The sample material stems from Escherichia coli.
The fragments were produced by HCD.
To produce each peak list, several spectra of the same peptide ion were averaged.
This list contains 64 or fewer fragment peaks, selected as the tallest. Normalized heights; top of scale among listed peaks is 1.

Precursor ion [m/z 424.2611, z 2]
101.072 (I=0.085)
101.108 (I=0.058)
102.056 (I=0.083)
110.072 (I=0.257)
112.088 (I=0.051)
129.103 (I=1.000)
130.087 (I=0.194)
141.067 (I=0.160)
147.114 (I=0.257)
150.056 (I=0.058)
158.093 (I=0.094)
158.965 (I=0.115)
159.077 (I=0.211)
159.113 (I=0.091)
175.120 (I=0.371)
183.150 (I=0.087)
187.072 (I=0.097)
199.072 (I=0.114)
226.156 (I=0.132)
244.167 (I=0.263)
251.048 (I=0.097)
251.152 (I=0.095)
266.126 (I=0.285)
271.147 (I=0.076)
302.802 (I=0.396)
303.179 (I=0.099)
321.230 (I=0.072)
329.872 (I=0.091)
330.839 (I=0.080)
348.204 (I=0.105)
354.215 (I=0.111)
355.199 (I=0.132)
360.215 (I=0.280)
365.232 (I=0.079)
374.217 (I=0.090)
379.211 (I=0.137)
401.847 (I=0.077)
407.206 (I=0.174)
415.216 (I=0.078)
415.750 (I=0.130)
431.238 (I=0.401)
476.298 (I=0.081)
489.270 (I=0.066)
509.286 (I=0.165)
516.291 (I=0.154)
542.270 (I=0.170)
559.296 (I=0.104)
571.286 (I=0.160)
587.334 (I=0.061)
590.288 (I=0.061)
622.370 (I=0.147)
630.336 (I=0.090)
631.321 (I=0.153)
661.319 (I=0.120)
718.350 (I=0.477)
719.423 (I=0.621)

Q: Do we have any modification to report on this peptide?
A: No modification to report.

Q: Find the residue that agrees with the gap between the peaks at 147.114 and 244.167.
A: A residue mass of 97.053, that of proline (P), matches the observed gap of 97.053.

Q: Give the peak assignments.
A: 147.114 (y1+ +K), 244.167 (y2+ +P), 509.286 (y4+ +HQ), 622.370 (y5+ +L), 719.423 (y6+ +P), 360.215 (y6++), 226.156 (b2+ +KP), 476.298 (b4+ +LH), 129.103 (y1-H2O+), 130.087 (y1-NH3+), 354.215 (y3-H2O+), 355.199 (y3-NH3+), 303.179 (y5-NH3++), 321.230 (b3-H2O+), 587.334 (b5-NH3+), 101.108 (a1+), 415.750 (precursor-NH3++), 348.204 (PLH internal), 379.211 (LHQ internal), 101.072 (imm Q), 110.072 (imm H)

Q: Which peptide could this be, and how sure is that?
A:
- KPLHQPK, probability 0.99

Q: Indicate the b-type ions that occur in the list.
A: b2 and b4.

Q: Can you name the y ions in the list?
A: y1, y2, y4, y5 and y6.

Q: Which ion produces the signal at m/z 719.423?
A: m/z: 719.423 | Ion: y6+ | Description: the last 6 residues (PLHQPK), charge 1+